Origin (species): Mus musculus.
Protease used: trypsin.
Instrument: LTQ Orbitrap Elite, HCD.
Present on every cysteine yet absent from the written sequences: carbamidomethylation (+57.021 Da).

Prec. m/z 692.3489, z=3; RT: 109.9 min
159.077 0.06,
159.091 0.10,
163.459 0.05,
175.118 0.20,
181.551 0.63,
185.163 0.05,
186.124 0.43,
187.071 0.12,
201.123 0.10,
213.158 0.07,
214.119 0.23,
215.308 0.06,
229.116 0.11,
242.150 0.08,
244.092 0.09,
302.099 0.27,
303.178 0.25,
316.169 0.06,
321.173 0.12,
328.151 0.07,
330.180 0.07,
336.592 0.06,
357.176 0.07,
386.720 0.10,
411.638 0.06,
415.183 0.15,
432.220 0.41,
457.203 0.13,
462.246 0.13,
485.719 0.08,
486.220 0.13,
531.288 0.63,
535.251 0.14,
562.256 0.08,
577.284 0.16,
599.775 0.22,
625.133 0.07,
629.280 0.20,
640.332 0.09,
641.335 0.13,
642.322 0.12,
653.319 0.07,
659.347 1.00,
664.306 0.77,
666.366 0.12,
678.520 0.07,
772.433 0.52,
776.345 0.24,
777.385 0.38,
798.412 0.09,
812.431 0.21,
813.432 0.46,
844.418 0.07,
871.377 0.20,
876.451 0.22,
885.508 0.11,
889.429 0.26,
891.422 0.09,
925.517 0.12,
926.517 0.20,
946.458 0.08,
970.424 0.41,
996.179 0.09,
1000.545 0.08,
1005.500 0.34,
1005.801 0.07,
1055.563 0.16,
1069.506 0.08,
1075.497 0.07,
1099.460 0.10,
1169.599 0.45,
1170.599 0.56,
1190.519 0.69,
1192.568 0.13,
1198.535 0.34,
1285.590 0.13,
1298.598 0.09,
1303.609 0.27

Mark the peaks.
y1 175.118 | y2 303.178 | y3 432.220 | y4 531.288 | y5 659.347 | y5^2 330.180 | y6 772.433 | y6^2 386.720 | y7 885.508 | y8 1000.545 | b3 328.151 | b6 629.280 | b7 776.345 | b8 889.429 | b9 946.458 | b10 1075.497 | b11 1190.519 | b12 1303.609 | y5-18 641.335 | y5-17 642.322 | y5-18^2 321.173 | b12-18 1285.590 | internal GED 302.099 | internal QVE 357.176 | internal LGED 415.183

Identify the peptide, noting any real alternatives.
TPETAEFLGEDLLQVEQR
Estimated probability: 99%
Not ruled out: none
Further peaks fit a co-eluting peptide: VFEDHENVVEVLSDWTR (3+, m/z 692.00): y3 462.246 | y5 664.306 | y6 777.385 | b8 970.424 | y8 1005.500 | b10 1198.535